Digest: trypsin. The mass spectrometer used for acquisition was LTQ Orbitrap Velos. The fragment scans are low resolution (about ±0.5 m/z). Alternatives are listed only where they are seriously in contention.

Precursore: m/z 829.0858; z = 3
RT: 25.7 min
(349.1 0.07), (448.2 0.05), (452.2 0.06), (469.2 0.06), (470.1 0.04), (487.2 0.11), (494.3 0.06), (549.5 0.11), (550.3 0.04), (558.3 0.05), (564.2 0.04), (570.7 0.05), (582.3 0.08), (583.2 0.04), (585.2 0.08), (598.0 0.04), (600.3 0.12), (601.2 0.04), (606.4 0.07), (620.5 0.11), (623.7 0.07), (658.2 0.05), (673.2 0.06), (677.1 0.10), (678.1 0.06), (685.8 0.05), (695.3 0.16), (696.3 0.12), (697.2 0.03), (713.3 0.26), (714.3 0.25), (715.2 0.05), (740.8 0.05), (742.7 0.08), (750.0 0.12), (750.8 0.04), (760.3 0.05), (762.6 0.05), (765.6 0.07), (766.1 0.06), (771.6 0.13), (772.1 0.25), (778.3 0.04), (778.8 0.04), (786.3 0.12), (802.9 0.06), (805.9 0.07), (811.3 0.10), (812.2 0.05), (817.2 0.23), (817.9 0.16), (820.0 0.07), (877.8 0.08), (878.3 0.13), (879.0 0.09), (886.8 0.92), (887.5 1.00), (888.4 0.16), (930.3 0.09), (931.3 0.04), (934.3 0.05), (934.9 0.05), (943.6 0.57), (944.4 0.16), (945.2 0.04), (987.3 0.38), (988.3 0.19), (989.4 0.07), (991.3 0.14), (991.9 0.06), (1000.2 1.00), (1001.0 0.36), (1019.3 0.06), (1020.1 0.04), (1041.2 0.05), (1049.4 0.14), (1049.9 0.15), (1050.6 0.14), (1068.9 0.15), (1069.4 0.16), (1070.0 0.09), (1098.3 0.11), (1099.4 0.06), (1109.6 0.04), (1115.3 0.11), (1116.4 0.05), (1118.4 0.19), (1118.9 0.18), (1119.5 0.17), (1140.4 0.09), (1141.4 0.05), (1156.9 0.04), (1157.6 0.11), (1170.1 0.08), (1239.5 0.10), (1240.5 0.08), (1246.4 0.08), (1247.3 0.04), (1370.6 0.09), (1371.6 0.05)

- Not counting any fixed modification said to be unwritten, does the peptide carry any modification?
  Negative.

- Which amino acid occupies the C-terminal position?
  Residue: lysine (K).

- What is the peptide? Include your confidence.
    ATSQVLLPSKDVMQGTDEHVVCK, probability 99%

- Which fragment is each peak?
  349.1  y3
448.2  y4
469.2  b5-H2O
487.2  b5
570.7  b11²⁺
582.3  b6-H2O
585.2  y5
600.3  b6
601.2  b6 isotope
620.5  b12²⁺
685.8  b13²⁺
695.3  b7-H2O
713.3  b7
742.7  y20³⁺
750.0  b14²⁺
778.3  b15²⁺
811.3  y7-H2O
812.2  y7-H2O isotope
886.8  y16²⁺ or b17²⁺
930.3  y8
931.3  y8 isotope
943.6  y17²⁺
987.3  y9
988.3  y9 isotope
1000.2  y18²⁺
1049.9  y19²⁺
1069.4  b20²⁺
1098.3  y10-NH3
1099.4  y10-NH3 isotope
1115.3  y10
1116.4  y10 isotope
1118.4  b21²⁺
1140.4  b11
1141.4  b11 isotope
1170.1  b22²⁺
1239.5  b12
1240.5  b12 isotope
1246.4  y11
1247.3  y11 isotope
1370.6  b13
1371.6  b13 isotope